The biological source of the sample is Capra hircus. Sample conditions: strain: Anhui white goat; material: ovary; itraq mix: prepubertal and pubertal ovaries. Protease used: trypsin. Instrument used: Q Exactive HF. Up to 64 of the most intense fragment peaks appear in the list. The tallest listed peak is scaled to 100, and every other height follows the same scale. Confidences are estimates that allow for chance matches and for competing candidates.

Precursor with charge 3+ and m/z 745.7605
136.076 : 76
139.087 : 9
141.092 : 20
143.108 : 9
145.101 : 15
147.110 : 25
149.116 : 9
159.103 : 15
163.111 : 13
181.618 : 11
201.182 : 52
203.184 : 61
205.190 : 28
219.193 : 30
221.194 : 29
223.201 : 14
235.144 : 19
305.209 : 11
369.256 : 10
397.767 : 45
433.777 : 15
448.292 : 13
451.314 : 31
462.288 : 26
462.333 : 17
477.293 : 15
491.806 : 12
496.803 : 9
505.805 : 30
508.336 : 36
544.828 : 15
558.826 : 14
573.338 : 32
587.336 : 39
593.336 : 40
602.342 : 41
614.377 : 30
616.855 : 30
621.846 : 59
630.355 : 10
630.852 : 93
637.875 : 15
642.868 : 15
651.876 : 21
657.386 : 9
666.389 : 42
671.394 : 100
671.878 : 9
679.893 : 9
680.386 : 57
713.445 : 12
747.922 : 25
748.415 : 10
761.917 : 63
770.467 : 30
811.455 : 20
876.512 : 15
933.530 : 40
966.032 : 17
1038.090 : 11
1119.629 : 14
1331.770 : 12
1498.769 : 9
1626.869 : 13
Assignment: [+304.2054]-K[+304.2054]E[+57.0215]SYSVYVYK[+304.2054] (45%); else something unlisted (55%)
Peak labels:
- 136.08: imm. Y
- 305.21: tag ion
- 369.26: b1^2
- 451.31: y1
- 462.29: b2^2
- 496.80: b3-H2O^2
- 505.81: b3^2
- 587.34: b4^2
- 614.38: y2
- 621.85: b5-H2O^2
- 630.85: b5^2
- 671.88: b6-NH3^2
- 680.39: b6^2
- 713.45: y3
- 761.92: b7^2
- 811.46: b8^2
- 876.51: y4
- 1498.77: y9